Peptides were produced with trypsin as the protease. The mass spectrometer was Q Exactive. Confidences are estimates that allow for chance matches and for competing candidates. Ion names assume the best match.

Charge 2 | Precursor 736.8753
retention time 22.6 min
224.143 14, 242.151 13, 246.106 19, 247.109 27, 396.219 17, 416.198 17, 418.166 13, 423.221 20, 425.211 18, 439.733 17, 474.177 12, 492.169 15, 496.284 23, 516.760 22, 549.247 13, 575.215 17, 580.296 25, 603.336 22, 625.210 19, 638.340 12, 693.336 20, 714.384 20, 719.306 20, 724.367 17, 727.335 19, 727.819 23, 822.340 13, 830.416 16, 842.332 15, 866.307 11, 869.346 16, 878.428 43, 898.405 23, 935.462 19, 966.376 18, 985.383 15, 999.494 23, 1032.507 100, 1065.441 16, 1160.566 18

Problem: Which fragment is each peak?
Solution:
| m/z | ion |
|---|---|
| 724.37 | y6 |
| 878.43 | y8 |
| 935.46 | y9 |
| 1032.51 | y10 |
| 516.76 | y10++ |
| 1160.57 | y11 |
| 242.15 | b3 |
| 999.49 | b11 |
| 224.14 | b3-H2O |

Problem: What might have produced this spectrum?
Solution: AVAAQPGPGSYDLAR
Posterior probability: 0.99
Competing matches: none

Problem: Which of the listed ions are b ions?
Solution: b3 and b11.